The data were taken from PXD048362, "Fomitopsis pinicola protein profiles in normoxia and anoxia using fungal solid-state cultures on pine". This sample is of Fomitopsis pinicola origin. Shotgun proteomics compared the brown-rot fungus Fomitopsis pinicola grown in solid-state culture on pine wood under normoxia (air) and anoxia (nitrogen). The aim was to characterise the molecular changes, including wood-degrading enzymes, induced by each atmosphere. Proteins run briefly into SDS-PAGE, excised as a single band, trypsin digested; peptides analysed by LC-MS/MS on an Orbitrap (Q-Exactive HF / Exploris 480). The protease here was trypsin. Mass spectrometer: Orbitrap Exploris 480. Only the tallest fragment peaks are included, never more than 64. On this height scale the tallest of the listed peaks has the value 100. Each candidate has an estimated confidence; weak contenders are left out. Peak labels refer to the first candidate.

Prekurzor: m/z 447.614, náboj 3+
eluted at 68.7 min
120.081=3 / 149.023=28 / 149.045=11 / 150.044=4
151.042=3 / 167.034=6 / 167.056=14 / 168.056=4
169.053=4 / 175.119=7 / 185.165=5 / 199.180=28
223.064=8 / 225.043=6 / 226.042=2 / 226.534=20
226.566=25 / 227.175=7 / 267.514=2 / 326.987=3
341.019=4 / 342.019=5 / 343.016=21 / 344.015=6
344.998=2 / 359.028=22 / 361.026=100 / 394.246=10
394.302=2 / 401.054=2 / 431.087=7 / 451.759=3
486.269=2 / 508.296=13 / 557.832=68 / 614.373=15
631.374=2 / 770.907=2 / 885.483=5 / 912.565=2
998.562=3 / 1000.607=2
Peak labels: 175.119 (y1+), 199.180 (a2+), 227.175 (b2+), 394.246 (y6++), 451.759 (y7++), 508.296 (y8++), 557.832 (y9++), 614.373 (y10++), 631.374 (y5+), 885.483 (y7-NH3+), 998.562 (y8-NH3+)
Putative IDs:
1) LIVLDRLETLR	very strong, 99%
Chemical formula: C60H109N17O17
Calculated mass: 1339.8187 Da
Precursor neutral mass: 1339.820 Da
Residues the ladder does not order: L7-L10